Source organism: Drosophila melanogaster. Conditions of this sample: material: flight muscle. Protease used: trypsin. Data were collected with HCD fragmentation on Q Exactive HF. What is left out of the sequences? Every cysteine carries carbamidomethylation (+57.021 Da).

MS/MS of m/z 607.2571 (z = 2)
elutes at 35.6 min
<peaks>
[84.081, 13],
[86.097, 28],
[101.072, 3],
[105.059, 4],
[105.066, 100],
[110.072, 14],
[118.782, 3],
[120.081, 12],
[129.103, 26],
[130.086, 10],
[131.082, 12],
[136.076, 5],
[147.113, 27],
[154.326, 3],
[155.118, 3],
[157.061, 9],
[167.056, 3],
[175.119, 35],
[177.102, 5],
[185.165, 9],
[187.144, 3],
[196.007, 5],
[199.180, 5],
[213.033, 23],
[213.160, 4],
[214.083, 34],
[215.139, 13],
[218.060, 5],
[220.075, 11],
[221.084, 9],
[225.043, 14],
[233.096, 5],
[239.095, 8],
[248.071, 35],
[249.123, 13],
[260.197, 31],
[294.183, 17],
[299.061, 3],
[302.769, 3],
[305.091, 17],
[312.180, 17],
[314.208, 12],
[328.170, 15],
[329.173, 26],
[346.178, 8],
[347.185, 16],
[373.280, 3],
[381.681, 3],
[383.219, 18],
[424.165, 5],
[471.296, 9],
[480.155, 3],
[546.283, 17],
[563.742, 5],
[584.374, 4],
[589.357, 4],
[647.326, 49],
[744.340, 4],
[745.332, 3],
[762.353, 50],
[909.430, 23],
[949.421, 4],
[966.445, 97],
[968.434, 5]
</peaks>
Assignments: y1 +R at 175.12, y2 +H at 312.18, y3 +A at 383.22, y4 +Y at 546.28, y5 +T at 647.33, y6 +D at 762.35, y6^2+ at 381.68, y7 +F at 909.43, y8 +G at 966.45, y9^2+ +C at 563.74, b2 +SC at 248.07, b3 +G at 305.09, y6-H2O at 744.34, y6-NH3 at 745.33, y8-NH3 at 949.42, a2 at 220.08, internal CG at 218.06, internal CGFD at 480.16, H immonium at 110.07, F immonium at 120.08, Y immonium at 136.08
Possible peptides:
- SCGFDTYAHR | 0.99
Chemical formula: C51H72N16O17S
Bonds covered: 9 of 9
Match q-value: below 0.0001
Species: Drosophila melanogaster
Precursor neutral mass: 1212.500 Da
Order not fixed by the main ion series: none